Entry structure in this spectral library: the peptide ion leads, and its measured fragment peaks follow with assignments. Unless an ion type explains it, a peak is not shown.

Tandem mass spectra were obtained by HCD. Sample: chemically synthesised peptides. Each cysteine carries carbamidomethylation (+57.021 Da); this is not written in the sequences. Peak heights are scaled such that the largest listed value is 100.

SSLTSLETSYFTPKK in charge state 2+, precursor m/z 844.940
- 129.1021 (3) y(1)-H2O
- 147.1127 (6) y(1)
- 175.0717 (3) b(2)
- 215.1398 (3) internal LT
- 226.1541 (5) internal PK
- 270.1452 (15) b(3)-H2O
- 275.2094 (3) y(2)
- 288.1550 (9) b(3)
- 371.1931 (10) b(4)-H2O
- 372.2607 (45) y(3)
- 389.2039 (19) b(4)
- 458.2269 (11) b(5)-H2O
- 473.3088 (24) y(4)
- 476.2375 (5) b(5)
- 571.3110 (15) b(6)-H2O
- 589.3222 (7) b(6)
- 620.3795 (9) y(5)
- 650.8480 (9) y(11) 2+
- 692.3610 (2) y(12)-H2O 2+
- 700.3510 (6) b(7)-H2O
- 701.3639 (35) y(12) 2+
- 718.3578 (10) b(7)
- 748.9009 (3) y(13)-H2O 2+
- 757.9128 (22) y(13) 2+
- 783.4365 (15) y(6)
- 801.4148 (12) y(14) 2+
- 819.4181 (4) b(8)
- 835.9340 (100) precursor-H2O 2+
- 870.4738 (20) y(7)
- 888.4343 (3) b(9)-H2O
- 906.4465 (3) b(9)
- 971.5199 (34) y(8)
- 1051.5099 (5) b(10)-H2O
- 1100.5623 (48) y(9)
- 1198.5793 (4) b(11)-H2O
- 1213.6487 (23) y(10)
- 1216.5878 (3) b(11)
- 1299.6298 (4) b(12)-H2O
- 1300.6736 (33) y(11)
- 1317.6304 (8) b(12)
- 1401.7183 (15) y(12)
- 1542.7924 (3) b(14)
Certainty: 0.99

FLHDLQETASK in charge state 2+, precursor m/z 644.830
- 110.0713 (33) imm(H)
- 120.0808 (18) imm(F)
- 129.1021 (10) y(1)-H2O
- 130.0863 (6) y(1)-NH3
- 147.1129 (10) y(1)
- 216.1344 (6) y(2)-H2O
- 233.1646 (22) a(2)
- 234.1447 (23) y(2)
- 251.1500 (5) internal LH
- 253.0928 (18) internal HD
- 261.1583 (4) b(2)
- 305.1822 (8) y(3)
- 366.1775 (5) internal LHD
- 380.2078 (6) b(3)-H2O
- 398.2184 (20) b(3)
- 406.2294 (11) y(4)
- 492.7400 (2) b(8) 2+
- 494.2349 (5) internal HDLQ
- 505.7468 (9) y(9)-H2O 2+
- 513.2455 (9) b(4)
- 514.7536 (100) y(9) 2+
- 535.2697 (7) y(5)
- 571.2962 (13) y(10) 2+
- 598.3325 (2) a(5)
- 626.3306 (6) b(5)
- 635.8255 (3) precursor-H2O 2+
- 636.3189 (2) precursor-NH3 2+
- 663.3292 (8) y(6)
- 754.3928 (4) b(6)
- 776.4131 (19) y(7)
- 873.4338 (3) y(8)-H2O
- 874.4197 (2) y(8)-NH3
- 883.4345 (4) b(7)
- 891.4407 (41) y(8)
- 966.4656 (2) b(8)-H2O
- 984.4894 (2) b(8)
- 1010.4838 (3) y(9)-H2O
- 1028.5031 (25) y(9)
- 1037.5032 (2) b(9)-H2O
- 1055.5114 (3) b(9)
Certainty: 0.99

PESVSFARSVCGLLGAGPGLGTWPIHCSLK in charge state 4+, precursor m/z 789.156
- 129.1022 (6) y(1)-H2O
- 147.1129 (7) y(1)
- 159.0917 (38) imm(W)
- 199.1076 (31) a(2)
- 212.1029 (6) internal GPG
- 227.1025 (51) b(2)
- 296.1238 (6) b(3)-H2O
- 314.1343 (21) b(3)
- 385.2079 (7) a(4)
- 395.1924 (11) b(4)-H2O
- 413.2023 (11) b(4)
- 427.7311 (31) y(7) 2+
- 507.2596 (13) y(4)
- 520.7704 (14) y(8) 2+
- 599.8058 (14) y(10) 2+
- 639.2991 (14) b(12) 2+
- 644.3184 (18) y(5)
- 686.8359 (7) b(13)-H2O 2+
- 695.8422 (32) b(13) 2+
- 724.3752 (6) y(13)-H2O 2+
- 733.3846 (39) y(13) 2+
- 752.3856 (29) b(14) 2+
- 757.4036 (8) y(6)
- 761.8962 (34) y(14) 2+
- 780.8966 (20) b(15) 2+
- 784.6521 (23) precursor-H2O 4+
- 784.9034 (46) precursor-NH3 4+
- 785.1530 (54) precursor-NH3 4+ M+1
- 797.4135 (13) y(15) 2+
- 816.4149 (14) b(16) 2+
- 816.9152 (19) y(16)-H2O 2+
- 825.9244 (63) y(16) 2+
- 835.9214 (6) b(17)-H2O 2+
- 836.4323 (9) y(24) 3+
- 844.9251 (25) b(17) 2+
- 854.4550 (100) y(7)
- 882.4673 (22) y(17) 2+
- 885.4598 (8) y(25) 3+
- 914.4727 (16) y(26) 3+
- 914.8063 (30) y(26) 3+ M+1
- 921.9614 (25) b(19) 2+
- 947.4939 (7) y(27) 3+
- 967.5236 (6) y(19) 2+
- 976.5056 (35) y(28) 3+
- 978.4972 (10) b(20) 2+
- 1019.5203 (9) y(29) 3+
- 1040.5338 (20) y(8)
- 1048.5361 (12) b(22)-H2O 2+
- 1057.5377 (7) b(22) 2+
- 1058.0403 (12) b(22) 2+ M+1
- 1060.5433 (5) b(10)
- 1141.5826 (9) y(9)
- 1198.6035 (31) y(10)
- 1390.6802 (7) b(13)
Certainty: 0.99

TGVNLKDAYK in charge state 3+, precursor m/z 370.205
- 129.1023 (67) y(1)-H2O
- 130.0863 (12) y(1)-NH3
- 131.0817 (8) a(2)
- 136.0757 (16) imm(Y)
- 147.1128 (24) y(1)
- 157.0970 (11) internal GV
- 159.0765 (7) b(2)
- 240.1334 (4) b(3)-H2O
- 242.1858 (4) internal LK
- 271.1396 (10) internal GVN
- 310.1768 (6) y(2)
- 364.2029 (6) precursor-H2O 3+
- 381.2129 (9) y(3)
- 417.7204 (7) y(7)-NH3 2+
- 426.2346 (27) y(7) 2+
- 475.7682 (23) y(8) 2+
- 495.7662 (7) y(9)-NH3 2+
- 504.2796 (100) y(9) 2+
- 624.3342 (11) y(5)
- 737.4185 (11) y(6)
- 834.4319 (5) y(7)-NH3
- 851.4624 (14) y(7)
Certainty: 0.99

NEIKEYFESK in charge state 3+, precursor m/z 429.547
- 120.0810 (35) imm(F)
- 129.1024 (17) y(1)-H2O
- 136.0759 (25) imm(Y)
- 147.1131 (5) y(1)
- 216.0980 (22) a(2)
- 226.0821 (10) b(2)-H2O
- 234.1450 (27) y(2)
- 242.1863 (4) internal IK
- 244.0930 (20) b(2)
- 255.6316 (18) y(4) 2+
- 277.1175 (4) internal FE
- 337.1631 (10) y(5) 2+
- 345.1770 (25) y(3)-H2O
- 357.1775 (3) b(3)
- 363.1878 (38) y(3)
- 423.5427 (7) precursor-H2O 3+
- 423.8748 (10) precursor-NH3 3+
- 456.7274 (4) y(7)-H2O 2+
- 457.2212 (4) y(7)-NH3 2+
- 465.7321 (47) y(7) 2+
- 510.2566 (49) y(4)
- 513.2668 (6) y(8)-H2O 2+
- 522.2744 (100) y(8) 2+
- 562.2508 (4) b(9)-NH3 2+
- 577.7913 (25) y(9)-H2O 2+
- 586.7961 (20) y(9) 2+
- 597.2880 (6) b(5)-NH3
- 614.3122 (4) b(5)
- 673.3195 (14) y(5)
- 760.3499 (4) b(6)-NH3
- 777.3760 (3) b(6)
- 802.3622 (17) y(6)
Certainty: 0.99

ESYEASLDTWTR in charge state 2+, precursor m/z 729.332
- 102.0542 (7) a(1)
- 136.0757 (94) imm(Y)
- 175.1177 (32) y(1)
- 201.1236 (23) internal SL
- 217.0819 (18) b(2)
- 229.1162 (27) internal LD
- 251.1019 (13) internal SY
- 265.1146 (12) internal YE-CO
- 293.1123 (42) internal YE
- 364.1490 (16) internal YEA
- 380.1440 (18) b(3)
- 563.2895 (30) y(4)
- 678.3155 (39) y(5)
- 791.3979 (21) y(6)
- 878.4305 (100) y(7)
- 1078.5116 (43) y(9)
- 1241.5693 (13) y(10)
Certainty: 0.99